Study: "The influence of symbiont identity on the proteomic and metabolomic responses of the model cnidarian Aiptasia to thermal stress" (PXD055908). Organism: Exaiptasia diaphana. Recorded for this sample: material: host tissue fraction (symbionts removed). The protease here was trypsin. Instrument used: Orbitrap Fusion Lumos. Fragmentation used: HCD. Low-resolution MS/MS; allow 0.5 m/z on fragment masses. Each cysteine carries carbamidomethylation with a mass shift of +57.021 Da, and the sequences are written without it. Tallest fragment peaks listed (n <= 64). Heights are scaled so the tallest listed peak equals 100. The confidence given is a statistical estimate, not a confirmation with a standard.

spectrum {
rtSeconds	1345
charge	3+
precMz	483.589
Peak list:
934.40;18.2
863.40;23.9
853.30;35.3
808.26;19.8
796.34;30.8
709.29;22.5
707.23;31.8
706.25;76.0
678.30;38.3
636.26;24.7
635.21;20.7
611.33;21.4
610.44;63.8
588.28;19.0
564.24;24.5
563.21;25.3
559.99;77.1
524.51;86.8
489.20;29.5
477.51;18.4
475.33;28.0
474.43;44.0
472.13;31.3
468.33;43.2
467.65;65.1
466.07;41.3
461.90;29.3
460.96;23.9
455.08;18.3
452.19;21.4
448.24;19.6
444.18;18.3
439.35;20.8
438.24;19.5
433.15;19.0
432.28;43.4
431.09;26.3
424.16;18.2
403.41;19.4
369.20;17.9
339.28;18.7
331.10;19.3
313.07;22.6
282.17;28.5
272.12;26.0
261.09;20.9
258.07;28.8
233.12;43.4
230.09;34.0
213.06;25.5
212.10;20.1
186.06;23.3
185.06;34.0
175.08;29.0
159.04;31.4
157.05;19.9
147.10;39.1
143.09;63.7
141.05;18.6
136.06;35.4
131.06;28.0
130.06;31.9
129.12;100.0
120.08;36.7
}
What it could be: {"DNTALAGKDYKPR": "99%"}
Theoretical neutral mass: 1447.7419 Da
Explained intensity: 34%
Bond coverage: 9 of 12
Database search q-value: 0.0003
Protein: Calx-beta domain-containing protein (A0A913YH66)
Location: 655-667
Taxon: Exaiptasia diaphana
Measured neutral mass: 1447.745 Da
Order taken from the database: D1-N2, G7-K8, Y10-K11
Marked peaks: y_9(2+) (524.51), y_10(2+) (559.99), y_8(2+) (467.65), y_11(2+) (610.44), y_7(2+) (432.28), y_5 (678.30), imm(Y) (136.06), b_2 (230.09), y_1 (175.08), y_4(2+) (282.17), y_2 (272.12), b_2-NH3 (213.06), y_4 (563.21), y_7 (863.40), b_3-H2O or b_7-H2O(2+) (313.07), b_2-H2O (212.10), b_3 (331.10), b_9(2+) (444.18), y_8 (934.40)